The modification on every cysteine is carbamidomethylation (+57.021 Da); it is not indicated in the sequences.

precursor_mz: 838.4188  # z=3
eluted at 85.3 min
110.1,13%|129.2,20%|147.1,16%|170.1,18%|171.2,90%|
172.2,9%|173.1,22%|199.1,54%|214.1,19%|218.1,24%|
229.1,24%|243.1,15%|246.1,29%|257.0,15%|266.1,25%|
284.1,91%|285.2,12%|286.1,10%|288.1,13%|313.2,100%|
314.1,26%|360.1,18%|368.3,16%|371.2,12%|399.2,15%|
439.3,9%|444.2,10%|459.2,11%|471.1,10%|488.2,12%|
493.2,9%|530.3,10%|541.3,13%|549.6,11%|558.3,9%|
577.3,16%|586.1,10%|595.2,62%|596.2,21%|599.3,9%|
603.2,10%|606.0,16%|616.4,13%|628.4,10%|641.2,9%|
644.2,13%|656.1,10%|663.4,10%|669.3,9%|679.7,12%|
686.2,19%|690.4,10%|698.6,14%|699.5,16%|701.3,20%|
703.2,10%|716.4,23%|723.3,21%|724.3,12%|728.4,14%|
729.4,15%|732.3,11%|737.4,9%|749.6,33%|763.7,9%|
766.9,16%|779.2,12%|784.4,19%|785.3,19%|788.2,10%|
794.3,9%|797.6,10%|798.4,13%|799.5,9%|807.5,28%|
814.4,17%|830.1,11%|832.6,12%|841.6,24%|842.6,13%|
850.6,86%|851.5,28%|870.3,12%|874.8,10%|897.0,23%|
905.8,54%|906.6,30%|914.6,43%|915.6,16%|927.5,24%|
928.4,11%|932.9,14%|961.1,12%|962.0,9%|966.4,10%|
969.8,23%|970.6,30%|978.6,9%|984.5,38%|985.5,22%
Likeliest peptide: VVNMNQQSDTADLLGGFKPVDHK
ID confidence: 99%
Modifications: none
Monoisotopic mass: 2512.2380 Da
Share of listed intensity explained: 44%
Neutral mass: 2512.235 Da
Order taken from the database: S8-D9, T10-A11, G16-F17, P19-V20
Annotated peaks: b(3) 313.2, y(2) 284.1, a(2) 171.2, y(16)^2 850.6, y(5) 595.2, b(2) 199.1, y(17)^2 914.6, y(9) 984.5, y(14)^2 749.6, y(2)-H2O 266.1, y(8) 927.5, y(9) 13C 985.5, y(5) 13C 596.2, y(6) 723.3, b(7) 814.4, y(5)-H2O 577.3, y(11)^2 606.0, y(1) 147.1, y(3) 399.2, Imm-H 110.1, y(6) 13C 724.3, y(8) 13C 928.4, b(4) 444.2, y(12)^2 663.4, b(6)-NH3 669.3, b(5) 558.3, y(18)^2 978.6

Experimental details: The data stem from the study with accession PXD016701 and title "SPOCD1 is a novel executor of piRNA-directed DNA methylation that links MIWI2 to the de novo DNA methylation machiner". Sample species: Mus musculus. Conditions of this sample: material: foetal testis; time: embryonic day 16.5; genotype: Spocd1 HA-tagged (Spocd1HA/+); treatment: benzonase; extract: anti-HA immunoprecipitation. The protease here was trypsin. Run on Orbitrap Fusion Lumos, fragmented with HCD. Low-resolution MS/MS; allow 0.5 m/z on fragment masses.